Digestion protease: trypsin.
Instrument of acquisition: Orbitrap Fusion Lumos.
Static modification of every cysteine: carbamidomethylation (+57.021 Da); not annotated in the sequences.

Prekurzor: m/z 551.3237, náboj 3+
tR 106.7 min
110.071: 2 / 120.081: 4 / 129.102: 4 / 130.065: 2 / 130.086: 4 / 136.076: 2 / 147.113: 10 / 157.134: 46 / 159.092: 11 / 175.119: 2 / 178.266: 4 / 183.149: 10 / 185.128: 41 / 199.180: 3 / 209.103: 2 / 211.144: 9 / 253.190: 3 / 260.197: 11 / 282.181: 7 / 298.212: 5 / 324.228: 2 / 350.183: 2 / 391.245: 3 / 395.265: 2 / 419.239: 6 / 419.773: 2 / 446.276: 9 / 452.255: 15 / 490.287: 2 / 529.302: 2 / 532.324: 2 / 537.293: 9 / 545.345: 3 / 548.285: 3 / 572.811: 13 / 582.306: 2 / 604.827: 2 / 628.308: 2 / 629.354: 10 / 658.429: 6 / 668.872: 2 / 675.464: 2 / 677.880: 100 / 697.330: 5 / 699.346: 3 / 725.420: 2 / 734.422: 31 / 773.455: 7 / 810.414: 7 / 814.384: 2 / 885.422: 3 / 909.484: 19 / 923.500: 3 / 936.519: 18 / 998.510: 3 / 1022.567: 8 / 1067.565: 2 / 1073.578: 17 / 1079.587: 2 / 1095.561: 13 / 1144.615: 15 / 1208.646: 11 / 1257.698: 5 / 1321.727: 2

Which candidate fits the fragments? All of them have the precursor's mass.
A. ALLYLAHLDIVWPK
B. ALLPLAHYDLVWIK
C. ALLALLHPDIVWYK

B, that is, ALLPLAHYDLVWIK.

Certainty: 0.99
What each peak is: 147.113 (y(1)) | 260.197 (y(2)) | 446.276 (y(3)) | 545.345 (y(4)) | 658.429 (y(5)) | 773.455 (y(6)) | 936.519 (y(7)) | 1073.578 (y(8)) | 537.293 (y(8)++) | 1144.615 (y(9)) | 572.811 (y(9)++) | 1257.698 (y(10)) | 629.354 (y(10)++) | 677.880 (y(11)++) | 452.255 (y(11)+++) | 734.422 (y(12)++) | 185.128 (b(2)) | 298.212 (b(3)) | 395.265 (b(4)) | 129.102 (y(1)-H2O) | 130.086 (y(1)-NH3) | 668.872 (y(11)-H2O++) | 725.420 (y(12)-H2O++) | 157.134 (a(2)) | 183.149 (int. LP-CO) | 209.103 (int. AH) | 211.144 (int. LP) | 282.181 (int. PLA) | 324.228 (int. LLP) | 419.239 (int. PLAH) | 582.306 (int. PLAHY) | 697.330 (int. PLAHYD) | 110.071 (imm H) | 136.076 (imm Y) | 159.092 (imm W)